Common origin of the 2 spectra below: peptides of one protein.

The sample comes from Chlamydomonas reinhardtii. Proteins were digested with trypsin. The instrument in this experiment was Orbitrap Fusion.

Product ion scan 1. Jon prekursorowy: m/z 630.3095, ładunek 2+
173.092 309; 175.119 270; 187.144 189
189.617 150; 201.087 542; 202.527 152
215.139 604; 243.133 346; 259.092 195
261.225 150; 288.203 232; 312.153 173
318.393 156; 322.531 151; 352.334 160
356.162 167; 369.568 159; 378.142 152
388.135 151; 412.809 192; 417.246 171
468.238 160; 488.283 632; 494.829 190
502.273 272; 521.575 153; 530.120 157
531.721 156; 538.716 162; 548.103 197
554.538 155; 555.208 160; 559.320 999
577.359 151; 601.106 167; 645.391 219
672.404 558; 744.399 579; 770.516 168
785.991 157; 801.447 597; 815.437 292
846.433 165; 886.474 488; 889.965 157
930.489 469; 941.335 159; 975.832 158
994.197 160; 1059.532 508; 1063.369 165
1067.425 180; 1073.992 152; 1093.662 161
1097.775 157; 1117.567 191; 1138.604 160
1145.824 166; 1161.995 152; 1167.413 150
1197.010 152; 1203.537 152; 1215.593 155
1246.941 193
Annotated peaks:
175.12	y1 +R
288.20	y2 +L
417.25	y3 +E
488.28	y4 +A
559.32	y5 +A
672.40	y6 +L
801.45	y7 +E
930.49	y8 +E
1059.53	y9 +E
201.09	b2 +AE
173.09	a2
388.14	internal EEE
Top candidate: AEEEELAAELR (confidence 0.99)

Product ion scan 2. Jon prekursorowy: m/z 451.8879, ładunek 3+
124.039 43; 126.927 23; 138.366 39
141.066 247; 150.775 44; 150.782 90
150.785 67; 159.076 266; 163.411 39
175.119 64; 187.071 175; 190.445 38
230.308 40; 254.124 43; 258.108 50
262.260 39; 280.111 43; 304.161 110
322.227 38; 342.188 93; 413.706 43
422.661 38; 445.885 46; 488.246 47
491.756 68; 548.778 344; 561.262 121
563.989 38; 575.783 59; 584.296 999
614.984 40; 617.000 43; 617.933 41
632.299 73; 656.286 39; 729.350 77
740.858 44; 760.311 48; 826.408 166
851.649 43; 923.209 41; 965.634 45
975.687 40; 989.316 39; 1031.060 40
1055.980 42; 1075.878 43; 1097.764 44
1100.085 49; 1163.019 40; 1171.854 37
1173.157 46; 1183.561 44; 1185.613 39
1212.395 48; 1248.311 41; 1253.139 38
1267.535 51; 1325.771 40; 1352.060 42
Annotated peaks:
175.12	y1 +R
304.16	y2 +E
561.26	y5 +GAE
632.30	y6 +A
729.35	y7 +P
826.41	y8 +P
413.71	y8++
491.76	y9++ +R
548.78	y10++ +N
584.30	y11++ +A
187.07	b2 +GE
258.11	b3 +A
575.78	y11-NH3++
159.08	a2
445.89	precursor-H2O+++
342.19	internal ANR
Top candidate: GEANRPPAGAEER (confidence 0.99)

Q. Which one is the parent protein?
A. Uncharacterized protein (CHLRE_11g482001v5, A0A2K3D8S7).

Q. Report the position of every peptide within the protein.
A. AEEEELAAELR (221-231), GEANRPPAGAEER (591-603).

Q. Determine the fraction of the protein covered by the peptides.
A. 24 of 1101 residues (2%).